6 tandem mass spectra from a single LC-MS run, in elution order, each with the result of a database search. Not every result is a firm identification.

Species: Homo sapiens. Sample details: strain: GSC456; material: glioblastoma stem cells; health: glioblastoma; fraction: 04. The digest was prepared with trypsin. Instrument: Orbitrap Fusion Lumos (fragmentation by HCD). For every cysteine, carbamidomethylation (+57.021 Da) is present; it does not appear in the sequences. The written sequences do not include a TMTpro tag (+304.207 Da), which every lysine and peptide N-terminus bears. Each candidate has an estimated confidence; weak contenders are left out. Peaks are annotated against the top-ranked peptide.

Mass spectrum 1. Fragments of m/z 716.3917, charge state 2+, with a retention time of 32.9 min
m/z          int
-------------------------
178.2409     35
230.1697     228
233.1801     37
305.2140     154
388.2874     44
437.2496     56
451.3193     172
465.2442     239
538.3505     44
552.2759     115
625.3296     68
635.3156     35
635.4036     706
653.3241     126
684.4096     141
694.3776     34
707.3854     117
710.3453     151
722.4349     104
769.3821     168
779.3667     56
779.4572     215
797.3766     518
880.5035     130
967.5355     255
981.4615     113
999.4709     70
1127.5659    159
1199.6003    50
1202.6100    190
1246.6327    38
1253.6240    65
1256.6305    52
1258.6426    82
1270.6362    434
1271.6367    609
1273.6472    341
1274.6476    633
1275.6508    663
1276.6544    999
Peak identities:
451.3193,y1+ +K
538.3505,y2+ +S
635.4036,y3+ +P
722.4349,y4+ +S
779.4572,y5+ +G
880.5035,y6+ +T
967.5355,y7+ +S
465.2442,b1+ +C
552.2759,b2+ +S
653.3241,b3+ +T
710.3453,b4+ +G
797.3766,b5+ +S
981.4615,b7+ +PS
635.3156,b3-H2O+
779.3667,b5-H2O+
437.2496,a1+
625.3296,a3+
769.3821,a5+
707.3854,precursor-H2O++
305.2140,tag ion
Peptide: CSTGSPSK (prob. 99%)

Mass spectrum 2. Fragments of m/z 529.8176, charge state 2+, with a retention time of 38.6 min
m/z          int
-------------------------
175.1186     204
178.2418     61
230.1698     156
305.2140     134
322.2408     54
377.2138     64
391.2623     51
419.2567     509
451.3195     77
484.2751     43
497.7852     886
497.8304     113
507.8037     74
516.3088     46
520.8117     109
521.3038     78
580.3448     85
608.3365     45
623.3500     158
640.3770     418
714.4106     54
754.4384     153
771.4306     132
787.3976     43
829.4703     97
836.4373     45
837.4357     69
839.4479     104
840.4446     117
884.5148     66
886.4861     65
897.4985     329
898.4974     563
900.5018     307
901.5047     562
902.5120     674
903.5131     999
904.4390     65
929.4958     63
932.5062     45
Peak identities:
175.1186,y1+ +R
640.3770,y6+
419.2567,b1+ +N
516.3088,b2+ +P
714.4106,b4+ +PT
771.4306,b5+ +G
884.5148,b6+ +L
623.3500,y6-NH3+
391.2623,a1+
520.8117,precursor-H2O++
521.3038,precursor-NH3++
305.2140,tag ion
Peptide: NPPTGLR (prob. 95%)

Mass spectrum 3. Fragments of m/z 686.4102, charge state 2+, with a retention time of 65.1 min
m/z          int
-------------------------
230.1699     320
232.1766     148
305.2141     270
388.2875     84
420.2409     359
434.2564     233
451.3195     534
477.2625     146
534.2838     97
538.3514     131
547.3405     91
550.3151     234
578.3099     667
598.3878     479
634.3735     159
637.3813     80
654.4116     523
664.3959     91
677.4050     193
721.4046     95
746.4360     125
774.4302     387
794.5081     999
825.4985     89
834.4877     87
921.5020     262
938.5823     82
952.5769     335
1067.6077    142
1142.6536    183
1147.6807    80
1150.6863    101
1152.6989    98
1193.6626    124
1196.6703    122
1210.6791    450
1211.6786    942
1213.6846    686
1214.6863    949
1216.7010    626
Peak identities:
451.3195,y1+ +K
598.3878,y2+ +F
794.5081,y4+ +PV
952.5769,y6+ +GT
420.2409,b1+ +D
477.2625,b2+ +G
578.3099,b3+ +T
774.4302,b5+ +PV
921.5020,b6+ +F
550.3151,a3+
746.4360,a5+
677.4050,precursor-H2O++
305.2141,tag ion
Peptide: DGTPVFK (prob. 99%)

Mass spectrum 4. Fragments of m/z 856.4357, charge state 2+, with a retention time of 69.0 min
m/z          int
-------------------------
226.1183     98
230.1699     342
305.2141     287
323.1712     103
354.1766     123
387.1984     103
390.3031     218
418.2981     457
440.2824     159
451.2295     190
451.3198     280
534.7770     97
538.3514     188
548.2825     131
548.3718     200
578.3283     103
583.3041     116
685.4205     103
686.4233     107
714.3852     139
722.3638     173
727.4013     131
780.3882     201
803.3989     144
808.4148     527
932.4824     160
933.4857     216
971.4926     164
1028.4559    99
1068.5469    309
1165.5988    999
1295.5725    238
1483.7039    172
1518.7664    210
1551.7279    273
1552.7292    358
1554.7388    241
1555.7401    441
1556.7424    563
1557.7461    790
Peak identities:
451.3198,y1+ +K
538.3514,y2+ +S
685.4205,y3+ +F
932.4824,y5+ +SC
418.2981,b1+ +L
578.3283,b2+ +C
780.3882,b4+ +SD
390.3031,a1+
305.2141,tag ion
Peptide: LCSDSCFSK (prob. 99%)

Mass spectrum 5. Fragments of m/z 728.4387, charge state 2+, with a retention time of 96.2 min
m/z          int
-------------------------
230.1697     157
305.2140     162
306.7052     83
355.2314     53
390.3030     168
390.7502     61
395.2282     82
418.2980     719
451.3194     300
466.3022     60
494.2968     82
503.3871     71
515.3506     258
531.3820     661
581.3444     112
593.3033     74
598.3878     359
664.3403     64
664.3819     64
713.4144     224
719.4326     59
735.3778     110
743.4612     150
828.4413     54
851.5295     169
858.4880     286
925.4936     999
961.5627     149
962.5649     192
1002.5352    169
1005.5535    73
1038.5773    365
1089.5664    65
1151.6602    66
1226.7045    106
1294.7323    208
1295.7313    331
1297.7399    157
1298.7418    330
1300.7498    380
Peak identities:
451.3194,y1+ +K
598.3878,y2+ +F
713.4144,y3+ +D
828.4413,y4+ +D
925.4936,y5+ +P
1038.5773,y6+ +L
418.2980,b1+ +L
531.3820,b2+ +L
743.4612,b4+ +PD
858.4880,b5+ +D
1005.5535,b6+ +F
390.3030,a1+
503.3871,a2+
719.4326,precursor-H2O++
305.2140,tag ion
Peptide: LLPDDFK (prob. 75%); alternatively LIPDDFK (prob. 25%)
Leucine and isoleucine cannot be told apart here.

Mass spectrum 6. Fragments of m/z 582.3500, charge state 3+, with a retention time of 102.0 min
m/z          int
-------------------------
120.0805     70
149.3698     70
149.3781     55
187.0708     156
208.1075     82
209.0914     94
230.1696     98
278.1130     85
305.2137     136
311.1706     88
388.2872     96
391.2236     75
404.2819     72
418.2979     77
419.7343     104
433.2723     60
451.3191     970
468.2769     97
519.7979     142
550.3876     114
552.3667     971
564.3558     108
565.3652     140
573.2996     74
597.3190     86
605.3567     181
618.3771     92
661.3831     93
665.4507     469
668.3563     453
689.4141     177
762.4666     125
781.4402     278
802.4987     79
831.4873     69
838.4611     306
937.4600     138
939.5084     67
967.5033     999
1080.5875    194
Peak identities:
451.3191,y1+ +K
552.3667,y2+ +T
665.4507,y3+ +I
468.2769,b1+ +Y
597.3190,b2+ +E
668.3563,b3+ +A
781.4402,b4+ +L
838.4611,b5+ +G
967.5033,b6+ +E
1080.5875,b7+ +I
939.5084,a6+
187.0708,GE internal
305.2137,tag ion
Peptide: YEALGEIITK (prob. 99%)